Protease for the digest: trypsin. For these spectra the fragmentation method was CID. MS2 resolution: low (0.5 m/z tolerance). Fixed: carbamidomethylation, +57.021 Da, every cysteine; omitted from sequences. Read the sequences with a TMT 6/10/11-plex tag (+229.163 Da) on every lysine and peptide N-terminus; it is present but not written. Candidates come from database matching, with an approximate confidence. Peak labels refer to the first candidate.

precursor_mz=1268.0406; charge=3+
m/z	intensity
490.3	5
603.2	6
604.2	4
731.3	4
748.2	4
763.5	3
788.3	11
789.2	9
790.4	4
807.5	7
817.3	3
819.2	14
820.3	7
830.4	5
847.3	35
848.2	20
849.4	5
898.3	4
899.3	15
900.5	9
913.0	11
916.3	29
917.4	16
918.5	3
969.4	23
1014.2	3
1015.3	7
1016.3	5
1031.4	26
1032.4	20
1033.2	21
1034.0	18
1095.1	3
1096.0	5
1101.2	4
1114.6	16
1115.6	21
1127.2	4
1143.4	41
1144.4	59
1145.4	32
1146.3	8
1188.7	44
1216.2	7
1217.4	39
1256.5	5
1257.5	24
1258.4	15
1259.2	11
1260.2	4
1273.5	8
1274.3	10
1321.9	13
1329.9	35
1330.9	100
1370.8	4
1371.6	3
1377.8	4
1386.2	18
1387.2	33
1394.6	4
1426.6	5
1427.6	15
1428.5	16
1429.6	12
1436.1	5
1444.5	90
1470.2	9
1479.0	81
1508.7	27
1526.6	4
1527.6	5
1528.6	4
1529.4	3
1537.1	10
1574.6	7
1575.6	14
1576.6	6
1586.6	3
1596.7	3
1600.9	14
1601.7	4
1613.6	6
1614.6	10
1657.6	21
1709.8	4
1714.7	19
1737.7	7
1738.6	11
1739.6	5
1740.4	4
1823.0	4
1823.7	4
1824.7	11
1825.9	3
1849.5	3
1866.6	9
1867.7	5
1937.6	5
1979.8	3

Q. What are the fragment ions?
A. y2 (490.3), y3 (603.2), y4 (731.3), y5 (788.3), y6 (916.3), y7 (1031.4), y8 (1144.4), y9 (1257.5), y11 (1427.6), y12 (1574.6), y13 (1737.7), y17²⁺ (1095.1), y19²⁺ (1188.7), b4 (748.2), b5 (847.3), b7 (1015.3), b8 (1143.4), b12 (1526.6), b13 (1613.6), b15 (1823.7), b16²⁺ (969.4), b17²⁺ (1033.2), b18²⁺ (1114.6), b23²⁺ (1386.2), y6-H2O (898.3), y6-NH3 (899.3), b12-H2O (1508.7), b13-NH3 (1596.7), a5 (819.2), b22²⁺ or y22²⁺ (1329.9), b5 13C (848.2), y6 13C (917.4), b7 13C (1016.3), y7 13C (1032.4), y8 13C (1145.4), y9 13C (1258.4), y11 13C (1428.5)

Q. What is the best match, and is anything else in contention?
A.
1) RFQSVPAQPGQTSPLLQYFGILLDQGQLNK - confident, 99%

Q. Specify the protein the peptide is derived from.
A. Clathrin heavy chain 1 (Cltc, Q68FD5), residues 400 to 429; number of other genes with the same peptide: 1.

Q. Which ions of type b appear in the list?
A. b4, b5, b7, b8, b12, b13, b15, b16, b17, b18 and b23.

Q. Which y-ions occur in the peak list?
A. y2, y3, y4, y5, y6, y7, y8, y9, y11, y12, y13, y17 and y19.

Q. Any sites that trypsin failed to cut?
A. 1 (after R1).